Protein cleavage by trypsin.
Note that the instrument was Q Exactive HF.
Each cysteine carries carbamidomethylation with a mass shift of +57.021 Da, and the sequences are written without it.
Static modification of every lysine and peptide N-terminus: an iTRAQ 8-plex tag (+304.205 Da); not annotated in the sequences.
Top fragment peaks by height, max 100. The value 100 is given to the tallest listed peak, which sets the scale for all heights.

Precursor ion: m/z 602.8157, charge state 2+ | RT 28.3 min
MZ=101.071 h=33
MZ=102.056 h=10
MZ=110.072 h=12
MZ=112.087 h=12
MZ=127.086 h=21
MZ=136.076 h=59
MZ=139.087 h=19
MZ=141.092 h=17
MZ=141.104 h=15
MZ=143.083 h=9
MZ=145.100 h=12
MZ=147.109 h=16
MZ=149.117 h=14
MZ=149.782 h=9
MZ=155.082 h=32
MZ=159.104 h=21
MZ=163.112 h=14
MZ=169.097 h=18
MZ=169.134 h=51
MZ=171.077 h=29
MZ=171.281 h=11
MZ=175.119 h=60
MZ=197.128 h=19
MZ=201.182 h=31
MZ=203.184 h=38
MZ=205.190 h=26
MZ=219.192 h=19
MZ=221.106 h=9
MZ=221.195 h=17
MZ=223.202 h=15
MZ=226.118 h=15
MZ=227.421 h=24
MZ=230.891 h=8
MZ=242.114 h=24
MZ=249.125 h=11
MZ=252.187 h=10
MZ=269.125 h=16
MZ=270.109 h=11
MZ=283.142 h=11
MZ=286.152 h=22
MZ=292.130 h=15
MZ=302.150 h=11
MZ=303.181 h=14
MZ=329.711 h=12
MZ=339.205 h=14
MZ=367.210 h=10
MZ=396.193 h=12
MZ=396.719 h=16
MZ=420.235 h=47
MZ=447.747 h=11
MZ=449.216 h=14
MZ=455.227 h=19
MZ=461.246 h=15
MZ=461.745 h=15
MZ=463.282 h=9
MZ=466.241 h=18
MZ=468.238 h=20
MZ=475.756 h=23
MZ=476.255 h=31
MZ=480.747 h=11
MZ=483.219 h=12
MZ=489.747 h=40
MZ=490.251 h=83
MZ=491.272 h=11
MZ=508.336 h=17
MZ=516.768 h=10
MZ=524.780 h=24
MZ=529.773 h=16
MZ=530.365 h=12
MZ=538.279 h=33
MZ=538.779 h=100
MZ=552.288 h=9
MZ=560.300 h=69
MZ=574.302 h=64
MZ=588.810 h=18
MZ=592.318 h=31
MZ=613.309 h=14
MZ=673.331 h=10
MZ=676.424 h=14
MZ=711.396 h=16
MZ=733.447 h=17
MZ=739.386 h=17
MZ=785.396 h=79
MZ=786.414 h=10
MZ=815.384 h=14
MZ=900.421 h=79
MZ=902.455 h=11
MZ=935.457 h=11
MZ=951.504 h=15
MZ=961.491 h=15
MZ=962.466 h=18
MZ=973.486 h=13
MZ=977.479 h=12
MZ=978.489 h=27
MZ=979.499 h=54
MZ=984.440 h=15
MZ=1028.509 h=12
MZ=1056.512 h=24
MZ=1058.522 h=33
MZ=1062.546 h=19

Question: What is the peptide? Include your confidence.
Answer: DATFYQR
Estimated confidence: 98%
Alternative assignments: none close

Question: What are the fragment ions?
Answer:
101.07,Imm-Q
112.09,Imm-R-NH3
136.08,Imm-Y
175.12,y1
286.15,y2-NH3
303.18,y2
420.24,b1
449.22,y3-NH3
463.28,a2
466.24,y3
491.27,b2
592.32,b3
613.31,y4
711.40,a4
739.39,b4
785.40,y6
902.46,b5

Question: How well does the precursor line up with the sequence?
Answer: Compared with the calculated m/z (602.8168), the error amounts to -1.9 ppm.

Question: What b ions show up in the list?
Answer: b1, b2, b3, b4 and b5.

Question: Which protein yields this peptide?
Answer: Protein KRI1 homolog (A0A8C2NKJ3), residues 84 to 90; number of other genes with the same peptide: 1.

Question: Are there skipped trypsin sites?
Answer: No, none.